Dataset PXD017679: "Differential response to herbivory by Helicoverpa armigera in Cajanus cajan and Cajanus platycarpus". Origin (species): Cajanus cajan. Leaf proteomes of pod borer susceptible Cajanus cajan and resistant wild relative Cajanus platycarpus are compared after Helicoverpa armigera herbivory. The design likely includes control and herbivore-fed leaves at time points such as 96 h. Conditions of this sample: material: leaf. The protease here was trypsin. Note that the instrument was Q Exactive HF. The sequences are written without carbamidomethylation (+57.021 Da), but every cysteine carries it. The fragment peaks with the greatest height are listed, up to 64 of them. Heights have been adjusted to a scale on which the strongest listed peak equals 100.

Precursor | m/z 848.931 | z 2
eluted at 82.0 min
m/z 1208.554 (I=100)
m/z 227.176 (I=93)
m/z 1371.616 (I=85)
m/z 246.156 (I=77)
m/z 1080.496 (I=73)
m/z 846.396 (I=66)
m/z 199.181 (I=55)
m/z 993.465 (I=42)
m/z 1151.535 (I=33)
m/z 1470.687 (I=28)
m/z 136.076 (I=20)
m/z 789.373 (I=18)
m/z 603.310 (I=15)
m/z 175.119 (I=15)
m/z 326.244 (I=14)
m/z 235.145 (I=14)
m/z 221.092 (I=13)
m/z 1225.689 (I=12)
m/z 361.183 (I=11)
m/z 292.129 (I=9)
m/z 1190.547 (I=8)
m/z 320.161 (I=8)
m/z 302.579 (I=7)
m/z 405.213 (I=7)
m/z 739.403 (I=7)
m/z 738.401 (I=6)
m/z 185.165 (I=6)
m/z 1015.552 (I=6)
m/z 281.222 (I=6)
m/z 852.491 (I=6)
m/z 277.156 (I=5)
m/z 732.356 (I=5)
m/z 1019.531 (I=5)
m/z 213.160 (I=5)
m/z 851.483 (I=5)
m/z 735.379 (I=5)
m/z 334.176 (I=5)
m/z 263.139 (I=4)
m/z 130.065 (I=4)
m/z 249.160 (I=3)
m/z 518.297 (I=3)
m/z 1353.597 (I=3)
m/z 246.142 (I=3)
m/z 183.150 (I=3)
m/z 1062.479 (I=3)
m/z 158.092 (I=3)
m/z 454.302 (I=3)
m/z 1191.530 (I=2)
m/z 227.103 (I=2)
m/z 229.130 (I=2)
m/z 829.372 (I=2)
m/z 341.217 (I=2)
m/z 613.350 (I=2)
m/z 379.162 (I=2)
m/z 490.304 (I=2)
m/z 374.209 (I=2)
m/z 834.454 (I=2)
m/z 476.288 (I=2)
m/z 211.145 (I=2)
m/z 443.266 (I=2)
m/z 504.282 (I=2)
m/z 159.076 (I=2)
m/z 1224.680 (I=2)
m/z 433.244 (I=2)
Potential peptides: no confident match
Neutral mass: 1695.847 Da